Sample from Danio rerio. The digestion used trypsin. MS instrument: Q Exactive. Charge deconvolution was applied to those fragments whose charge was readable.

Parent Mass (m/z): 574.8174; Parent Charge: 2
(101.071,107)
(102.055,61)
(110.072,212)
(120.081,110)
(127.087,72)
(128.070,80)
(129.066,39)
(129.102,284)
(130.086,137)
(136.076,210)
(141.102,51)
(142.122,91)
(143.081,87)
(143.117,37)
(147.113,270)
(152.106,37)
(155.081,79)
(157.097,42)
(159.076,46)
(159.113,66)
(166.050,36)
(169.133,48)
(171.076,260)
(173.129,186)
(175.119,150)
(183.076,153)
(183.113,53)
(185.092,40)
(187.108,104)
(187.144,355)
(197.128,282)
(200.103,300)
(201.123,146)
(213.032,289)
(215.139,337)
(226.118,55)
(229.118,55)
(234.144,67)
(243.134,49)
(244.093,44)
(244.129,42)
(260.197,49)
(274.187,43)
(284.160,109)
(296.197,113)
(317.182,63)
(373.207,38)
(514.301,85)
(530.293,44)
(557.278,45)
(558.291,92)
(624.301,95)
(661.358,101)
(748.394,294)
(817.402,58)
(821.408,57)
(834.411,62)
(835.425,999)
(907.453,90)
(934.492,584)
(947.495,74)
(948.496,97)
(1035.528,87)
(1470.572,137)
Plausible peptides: {"LTVSSSNSVVR": 0.99}
Elemental formula: C47H85N15O18
Monoisotopic mass: 1147.6197 Da
Error: +0.5 ppm
Backbone bonds with an ion: 6 of 10
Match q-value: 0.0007
From protein: Neural cell adhesion molecule L1 (l1cama, Q6U7I4)
Position in protein: 240-250
Neutral mass: 1147.620 Da
Marked peaks:
- 175.119: y1
- 187.144: a2
- 197.128: b2-H2O
- 215.139: b2
- 274.187: y2
- 296.197: b3-H2O
- 661.358: y6
- 748.394: y7
- 835.425: y8
- 934.492: y9